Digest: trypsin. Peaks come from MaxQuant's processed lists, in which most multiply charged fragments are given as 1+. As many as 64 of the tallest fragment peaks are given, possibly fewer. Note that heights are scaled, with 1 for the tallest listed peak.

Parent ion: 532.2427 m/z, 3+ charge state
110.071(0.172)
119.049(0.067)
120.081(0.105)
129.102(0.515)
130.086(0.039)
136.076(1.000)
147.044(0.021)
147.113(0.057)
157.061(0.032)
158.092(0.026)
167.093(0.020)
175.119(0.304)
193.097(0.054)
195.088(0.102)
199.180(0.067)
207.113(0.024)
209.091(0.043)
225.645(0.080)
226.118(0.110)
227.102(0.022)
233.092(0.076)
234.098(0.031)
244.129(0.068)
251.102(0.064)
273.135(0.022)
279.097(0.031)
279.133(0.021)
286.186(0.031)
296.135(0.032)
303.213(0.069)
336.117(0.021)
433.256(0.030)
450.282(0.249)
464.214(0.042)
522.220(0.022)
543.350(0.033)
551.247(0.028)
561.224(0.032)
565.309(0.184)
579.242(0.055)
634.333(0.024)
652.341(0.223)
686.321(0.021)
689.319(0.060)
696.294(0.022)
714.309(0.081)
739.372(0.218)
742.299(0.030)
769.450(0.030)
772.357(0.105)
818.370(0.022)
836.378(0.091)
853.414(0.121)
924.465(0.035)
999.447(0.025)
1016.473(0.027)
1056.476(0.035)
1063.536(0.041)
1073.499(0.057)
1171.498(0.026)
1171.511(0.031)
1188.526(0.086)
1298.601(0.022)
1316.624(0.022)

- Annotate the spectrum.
  y1+ at 175.119, y2+ at 303.213, y3+ at 450.282, y3++ at 225.645, y4+ at 565.309, y5+ at 652.341, y6+ at 739.372, y7+ at 853.414, y8+ at 1016.473, y9+ at 1073.499, y10+ at 1188.526, y11+ at 1316.624, b2+ at 279.097, b4+ at 522.220, b5+ at 579.242, b6+ at 742.299, y1-NH3+ at 158.092, y2-NH3+ at 286.186, y3-NH3+ at 433.256, y5-H2O+ at 634.333, y8-NH3+ at 999.447, y9-NH3+ at 1056.476, y10-NH3+ at 1171.498, y11-H2O+ at 1298.601, b5-H2O+ at 561.224, a2+ at 251.102, a5+ at 551.247, a6+ at 714.309, internal-DK at 244.129, internal-N(deam)GY at 336.117, internal-KN(deam)GY at 464.214, imm. F at 120.081, imm. Y at 136.076

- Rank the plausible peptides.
  YDKN(deam)GYNSSDFKR (0.99)

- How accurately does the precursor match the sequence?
  The calculated value is m/z 532.2426, and the resulting error is +0.2 ppm.